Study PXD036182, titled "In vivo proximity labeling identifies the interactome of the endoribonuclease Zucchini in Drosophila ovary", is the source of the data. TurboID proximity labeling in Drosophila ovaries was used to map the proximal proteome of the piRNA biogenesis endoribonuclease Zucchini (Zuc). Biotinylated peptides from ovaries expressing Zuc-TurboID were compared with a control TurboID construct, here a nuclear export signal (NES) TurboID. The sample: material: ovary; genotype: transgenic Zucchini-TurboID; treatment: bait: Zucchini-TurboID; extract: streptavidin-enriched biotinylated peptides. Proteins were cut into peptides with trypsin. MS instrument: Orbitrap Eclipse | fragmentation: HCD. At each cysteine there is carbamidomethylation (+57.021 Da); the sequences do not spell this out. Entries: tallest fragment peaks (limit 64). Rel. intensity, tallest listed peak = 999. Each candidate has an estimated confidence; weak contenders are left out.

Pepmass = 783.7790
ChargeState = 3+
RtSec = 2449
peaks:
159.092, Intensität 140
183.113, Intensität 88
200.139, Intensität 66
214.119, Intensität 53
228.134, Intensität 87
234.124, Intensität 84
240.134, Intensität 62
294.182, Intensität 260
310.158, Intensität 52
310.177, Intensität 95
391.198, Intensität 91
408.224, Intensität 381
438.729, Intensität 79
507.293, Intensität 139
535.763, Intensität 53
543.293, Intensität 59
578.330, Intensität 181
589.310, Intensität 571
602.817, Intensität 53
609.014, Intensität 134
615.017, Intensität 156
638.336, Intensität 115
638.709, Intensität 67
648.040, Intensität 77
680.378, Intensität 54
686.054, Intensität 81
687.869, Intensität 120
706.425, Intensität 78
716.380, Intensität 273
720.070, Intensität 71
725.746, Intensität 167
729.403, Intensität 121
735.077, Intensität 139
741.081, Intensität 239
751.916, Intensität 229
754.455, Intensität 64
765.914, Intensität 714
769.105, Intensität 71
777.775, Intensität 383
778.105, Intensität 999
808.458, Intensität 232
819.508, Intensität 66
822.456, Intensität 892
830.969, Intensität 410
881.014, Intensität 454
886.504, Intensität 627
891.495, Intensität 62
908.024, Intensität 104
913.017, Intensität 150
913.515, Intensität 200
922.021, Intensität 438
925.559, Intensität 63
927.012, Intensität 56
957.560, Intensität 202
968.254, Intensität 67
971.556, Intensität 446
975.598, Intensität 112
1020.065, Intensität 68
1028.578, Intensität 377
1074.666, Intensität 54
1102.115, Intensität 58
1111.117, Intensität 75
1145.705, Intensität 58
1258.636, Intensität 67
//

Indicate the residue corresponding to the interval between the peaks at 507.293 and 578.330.
With a residue mass of 71.037, alanine (A) matches the gap of 71.037.

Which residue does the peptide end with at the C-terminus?
K (lysine).

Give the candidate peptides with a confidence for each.
FAVRDMRQTVAVGVIKAVNFK
Est. probability: 0.99

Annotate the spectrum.
200.139 [KA internal], 214.119 [VN internal], 228.134 [AVG internal], 294.182 [y2], 391.198 [y3-NH3], 408.224 [y3], 438.729 [b7++], 507.293 [y4], 578.330 [y5], 589.310 [b5], 602.817 [b10++], 638.336 [b11++], 687.869 [b12++], 706.425 [y6], 716.380 [b13++], 765.914 [b14++], 777.775 [p-H2O+++], 778.105 [p-NH3+++], 819.508 [y7], 822.456 [b15++], 881.014 [y16++], 886.504 [b16++], 913.017 [b17-H2O++], 913.515 [b17-NH3++], 922.021 [b17++], 971.556 [b18++], 975.598 [y9], 1020.065 [b19-NH3++], 1028.578 [b19++], 1074.666 [y10], 1102.115 [b20++], 1145.705 [y11], 1258.636 [b11-NH3]

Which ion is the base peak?
The identity of the m/z 778.105 peak is p-NH3+++: the whole peptide after loss of ammonia.